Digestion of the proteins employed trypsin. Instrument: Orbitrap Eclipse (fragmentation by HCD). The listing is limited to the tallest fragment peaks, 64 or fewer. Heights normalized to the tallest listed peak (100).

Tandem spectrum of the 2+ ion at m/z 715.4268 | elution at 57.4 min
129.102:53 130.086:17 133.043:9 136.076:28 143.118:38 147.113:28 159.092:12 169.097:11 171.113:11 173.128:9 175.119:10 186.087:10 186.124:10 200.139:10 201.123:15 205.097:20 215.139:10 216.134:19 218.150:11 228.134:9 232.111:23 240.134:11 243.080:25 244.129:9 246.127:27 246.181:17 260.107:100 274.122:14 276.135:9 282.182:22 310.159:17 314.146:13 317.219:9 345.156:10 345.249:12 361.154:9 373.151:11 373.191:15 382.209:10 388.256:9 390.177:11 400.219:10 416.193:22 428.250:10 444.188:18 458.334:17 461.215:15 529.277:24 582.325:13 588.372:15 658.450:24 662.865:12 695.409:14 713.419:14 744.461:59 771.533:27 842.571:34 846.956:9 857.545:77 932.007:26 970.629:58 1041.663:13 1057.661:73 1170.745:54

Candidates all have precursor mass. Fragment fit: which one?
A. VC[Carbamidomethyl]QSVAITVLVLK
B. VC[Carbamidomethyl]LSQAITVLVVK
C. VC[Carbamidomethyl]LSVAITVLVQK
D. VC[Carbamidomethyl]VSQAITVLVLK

The answer is B, VC[Carbamidomethyl]LSQAITVLVVK.

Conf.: 99%
Marked peaks: 147.11 -> y1+, 246.18 -> y2+, 345.25 -> y3+, 458.33 -> y4+, 658.45 -> y6+, 771.53 -> y7+, 842.57 -> y8+, 970.63 -> y9+, 1057.66 -> y10+, 1170.75 -> y11+, 260.11 -> b2+, 373.19 -> b3+, 129.10 -> y1-H2O+, 130.09 -> y1-NH3+, 232.11 -> a2+, 361.15 -> int(C[Carbamidomethyl]LS), 400.22 -> int(LSQA), 133.04 -> immonium C(cam)
Probable second peptide in the scan: FGANAILGVSLAVAK (2+), giving 205.10 -> b2+, 218.15 -> y2+, 276.14 -> b3+, 317.22 -> y3+, 388.26 -> y4+, 390.18 -> b4+, 461.22 -> b5+, 588.37 -> y6+, 744.46 -> y8+, 857.55 -> y9+, 1041.66 -> y11+